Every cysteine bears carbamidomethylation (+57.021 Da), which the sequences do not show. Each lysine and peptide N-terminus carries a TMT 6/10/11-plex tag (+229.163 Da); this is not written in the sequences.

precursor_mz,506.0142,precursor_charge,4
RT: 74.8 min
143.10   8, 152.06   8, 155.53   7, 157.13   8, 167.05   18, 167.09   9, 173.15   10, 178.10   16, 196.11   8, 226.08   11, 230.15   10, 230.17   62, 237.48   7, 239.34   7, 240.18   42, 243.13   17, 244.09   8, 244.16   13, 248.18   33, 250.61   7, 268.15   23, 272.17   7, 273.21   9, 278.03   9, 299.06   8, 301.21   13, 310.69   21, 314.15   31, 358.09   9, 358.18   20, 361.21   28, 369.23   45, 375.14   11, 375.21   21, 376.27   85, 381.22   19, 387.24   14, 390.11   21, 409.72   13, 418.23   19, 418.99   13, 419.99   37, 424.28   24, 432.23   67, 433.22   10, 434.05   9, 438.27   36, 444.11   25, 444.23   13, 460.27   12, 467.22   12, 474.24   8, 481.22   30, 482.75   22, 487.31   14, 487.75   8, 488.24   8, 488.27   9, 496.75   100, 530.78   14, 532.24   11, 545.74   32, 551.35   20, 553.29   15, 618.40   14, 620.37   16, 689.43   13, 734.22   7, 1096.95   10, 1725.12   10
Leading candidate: AHLS[+79.9663]ENELEALEK, 0.99
Mods: phosphorylation on S4; Molecular formula: C79[13C]8H144N19[15N]2O31P; Bond coverage: 8 of 12; Protein: RNA-binding protein 10 (RBM10, P98175); Residues: 794-806; Organism: Homo sapiens; Neutral mass: 2020.028 Da
Identified fragments: 230.17 = whole tag, 244.16 = y2-H2O 2+, 273.21 = a1, 301.21 = b1, 310.69 = b4-H3PO4 2+, 375.21 = b5-H3PO4 2+, 376.27 = y1, 432.23 = b6-H3PO4 2+, 438.27 = b2, 481.22 = b6 2+, 487.31 = y2-H2O, 496.75 = b7-H3PO4 2+, 545.74 = b7 2+, 551.35 = b3, 553.29 = b8-H3PO4 2+, 618.40 = y3, 620.37 = b4-H3PO4, 689.43 = y4

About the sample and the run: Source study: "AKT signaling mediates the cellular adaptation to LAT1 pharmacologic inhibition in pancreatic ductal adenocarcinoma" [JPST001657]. The biological source of the sample is Homo sapiens. Proteolysis was carried out with trypsin. Analysis was carried out on Q Exactive.